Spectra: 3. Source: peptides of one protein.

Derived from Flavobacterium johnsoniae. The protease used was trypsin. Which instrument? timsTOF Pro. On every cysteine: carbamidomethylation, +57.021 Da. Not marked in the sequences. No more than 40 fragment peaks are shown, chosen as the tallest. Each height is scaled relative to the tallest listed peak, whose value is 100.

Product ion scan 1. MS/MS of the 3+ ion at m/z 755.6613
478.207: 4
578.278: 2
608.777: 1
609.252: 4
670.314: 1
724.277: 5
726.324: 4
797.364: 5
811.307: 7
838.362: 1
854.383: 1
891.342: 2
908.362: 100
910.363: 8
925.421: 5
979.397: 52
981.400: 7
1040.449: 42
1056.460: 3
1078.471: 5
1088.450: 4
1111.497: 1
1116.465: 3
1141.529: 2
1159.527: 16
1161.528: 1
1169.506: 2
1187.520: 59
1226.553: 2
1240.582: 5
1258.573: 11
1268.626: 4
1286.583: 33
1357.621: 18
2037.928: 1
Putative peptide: MAVSHAEAGADFVAPSDMMDGR (prob. 99%)
Fragment assignments: y(8) = 908.362, b(12) = 1187.520, y(9) = 979.397, b(11) = 1040.449, b(13) = 1286.583, b(14) = 1357.621, a(12) = 1159.527, y(7) = 811.307, b(10) = 925.421, y(10) = 1078.471, b(8) = 797.364, y(6) = 724.277, y(4) = 478.207, y(5) = 609.252, b(7) = 726.324, b(12)-H2O = 1169.506, y(8)-NH3 = 891.342, b(9) = 854.383, b(14)-H2O 2+ = 670.314

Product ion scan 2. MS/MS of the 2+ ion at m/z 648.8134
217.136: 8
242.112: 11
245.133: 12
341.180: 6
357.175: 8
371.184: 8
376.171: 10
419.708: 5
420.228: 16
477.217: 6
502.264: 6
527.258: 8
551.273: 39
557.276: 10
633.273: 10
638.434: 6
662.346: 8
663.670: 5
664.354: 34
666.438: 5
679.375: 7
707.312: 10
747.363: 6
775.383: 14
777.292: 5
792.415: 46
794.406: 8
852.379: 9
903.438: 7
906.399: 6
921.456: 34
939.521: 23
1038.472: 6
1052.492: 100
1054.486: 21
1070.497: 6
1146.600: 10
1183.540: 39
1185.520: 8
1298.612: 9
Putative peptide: IMMEQLMCIK (prob. 99%)
Fragment assignments: y(8) = 1052.492, y(6) = 792.415, y(9) = 1183.540, y(4) = 551.273, y(5) = 664.354, y(7) = 921.456, y(3) = 420.228, y(6)-NH3 = 775.383, b(2) = 245.133, b(5) = 633.273, b(3) = 376.171, a(2) = 217.136, y(7)-H2O = 903.438

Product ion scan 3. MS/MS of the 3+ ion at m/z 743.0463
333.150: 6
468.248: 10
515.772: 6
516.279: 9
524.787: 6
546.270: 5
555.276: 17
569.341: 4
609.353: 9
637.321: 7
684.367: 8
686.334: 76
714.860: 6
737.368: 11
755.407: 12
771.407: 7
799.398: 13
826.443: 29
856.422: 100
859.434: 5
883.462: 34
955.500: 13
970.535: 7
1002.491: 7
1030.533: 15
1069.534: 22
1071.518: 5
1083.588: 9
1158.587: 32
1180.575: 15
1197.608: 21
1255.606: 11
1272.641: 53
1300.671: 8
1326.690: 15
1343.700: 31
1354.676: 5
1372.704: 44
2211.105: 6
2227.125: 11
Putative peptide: LREGLDAAGFQNVGIMSYSAK (prob. 99%)
Fragment assignments: y(8) = 856.422, b(12) = 1272.641, b(9) = 883.462, b(11) = 1158.587, b(8) = 826.443, y(10) = 1069.534, y(11) = 1197.608, y(5) = 555.276, y(11)-NH3 = 1180.575, b(10) = 1030.533, y(9) = 955.500, y(7) = 799.398, b(7) = 755.407, precursor-NH3 3+ = 737.368, precursor = 2227.125, b(12)-NH3 = 1255.606, y(4) = 468.248, b(6) = 684.367, b(15) 2+ = 771.407, b(14) 2+ = 714.860, b(10) 2+ = 515.772, b(13)-NH3 = 1354.676, b(5) = 569.341

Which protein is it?
Delta-aminolevulinic acid dehydratase (SAMN05444388_108133, A0A1M5RFL4).

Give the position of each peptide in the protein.
MAVSHAEAGADFVAPSDMMDGR (151-172), LREGLDAAGFQNVGIMSYSAK (176-196), IMMEQLMCIK (301-310).

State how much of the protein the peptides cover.
They cover 16% of the protein, 53 of its 331 residues.